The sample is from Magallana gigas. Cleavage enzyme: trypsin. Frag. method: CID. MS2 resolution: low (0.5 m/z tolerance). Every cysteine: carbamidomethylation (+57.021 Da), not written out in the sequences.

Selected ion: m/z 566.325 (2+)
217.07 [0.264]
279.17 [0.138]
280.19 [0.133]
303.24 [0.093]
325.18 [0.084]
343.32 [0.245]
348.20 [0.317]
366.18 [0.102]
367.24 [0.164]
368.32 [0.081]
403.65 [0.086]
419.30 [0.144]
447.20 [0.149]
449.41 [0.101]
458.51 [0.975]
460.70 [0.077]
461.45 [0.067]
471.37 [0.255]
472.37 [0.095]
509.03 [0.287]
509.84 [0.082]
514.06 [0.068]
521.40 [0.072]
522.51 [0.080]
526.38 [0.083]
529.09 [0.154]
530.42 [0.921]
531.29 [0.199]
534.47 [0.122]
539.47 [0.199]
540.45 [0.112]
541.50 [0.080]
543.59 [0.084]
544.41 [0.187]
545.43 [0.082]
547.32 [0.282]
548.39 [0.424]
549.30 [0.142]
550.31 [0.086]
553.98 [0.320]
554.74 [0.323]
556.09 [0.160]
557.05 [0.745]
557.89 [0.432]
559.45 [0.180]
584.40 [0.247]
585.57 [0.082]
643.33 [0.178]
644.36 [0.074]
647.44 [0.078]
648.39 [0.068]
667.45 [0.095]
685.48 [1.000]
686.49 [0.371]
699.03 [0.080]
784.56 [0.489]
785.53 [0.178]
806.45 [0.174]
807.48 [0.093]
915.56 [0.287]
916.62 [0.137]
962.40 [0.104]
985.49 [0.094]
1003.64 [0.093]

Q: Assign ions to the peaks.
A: 471.37: y4, 584.40: y5, 685.48: y6, 784.56: y7, 915.56: y8, 458.51: y8++, 217.07: b2, 348.20: b3, 447.20: b4, 548.39: b5, 985.49: b9, 667.45: y6-H2O, 514.06: y9-H2O++, 643.33: b6-H2O, 419.30: a4, 343.32: y3 or y6++, 557.05: p-H2O++, 472.37: y4 isotope, 549.30: b5 isotope, 585.57: y5 isotope, 686.49: y6 isotope, 785.53: y7 isotope, 916.62: y8 isotope

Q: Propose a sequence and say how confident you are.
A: {"SEMVTIKPVK": "confident, 99%"}

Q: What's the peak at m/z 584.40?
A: The peak at m/z 584.40 is the ion y5, which here means the last 5 residues (IKPVK), charge 1+.

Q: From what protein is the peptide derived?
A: sulfite oxidase (CGI_10026671, K1RFW1), residues 249 to 258; number of other genes with the same peptide: 4.